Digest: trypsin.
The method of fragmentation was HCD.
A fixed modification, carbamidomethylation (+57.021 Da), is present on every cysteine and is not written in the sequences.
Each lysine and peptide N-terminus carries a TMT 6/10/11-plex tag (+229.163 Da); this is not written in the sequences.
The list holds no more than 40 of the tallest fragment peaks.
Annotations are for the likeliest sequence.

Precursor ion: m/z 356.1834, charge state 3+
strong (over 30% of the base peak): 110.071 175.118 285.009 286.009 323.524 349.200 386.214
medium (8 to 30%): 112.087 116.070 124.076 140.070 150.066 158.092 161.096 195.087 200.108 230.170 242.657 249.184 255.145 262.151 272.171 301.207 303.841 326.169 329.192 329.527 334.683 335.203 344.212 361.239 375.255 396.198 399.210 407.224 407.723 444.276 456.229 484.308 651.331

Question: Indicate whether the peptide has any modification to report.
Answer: Yes. Modification entry: phosphorylation on S3.

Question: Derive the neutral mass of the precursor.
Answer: It is 1065.528 Da, since (m/z − 1.00728) × 3 gives that value.

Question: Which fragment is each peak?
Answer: y1 at 175.118 | y2 at 272.171 | y3 at 329.192 | y4 at 386.214 | b1 at 301.207 | y1-NH3 at 158.092 | y2-NH3 at 255.145 | y7-H3PO4 2+ at 334.683 | b6-H3PO4 2+ at 349.200 | p-H3PO4 3+ at 323.524 | imm. R-NH3 at 112.087 | cleaved tag at 230.170

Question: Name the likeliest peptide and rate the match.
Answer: AGS[Phospho]RGGPR (firm)

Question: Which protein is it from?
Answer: EF-hand domain-containing protein (CHLRE_09g413950v5, A0A2K3DFU4), residues 1833 to 1840.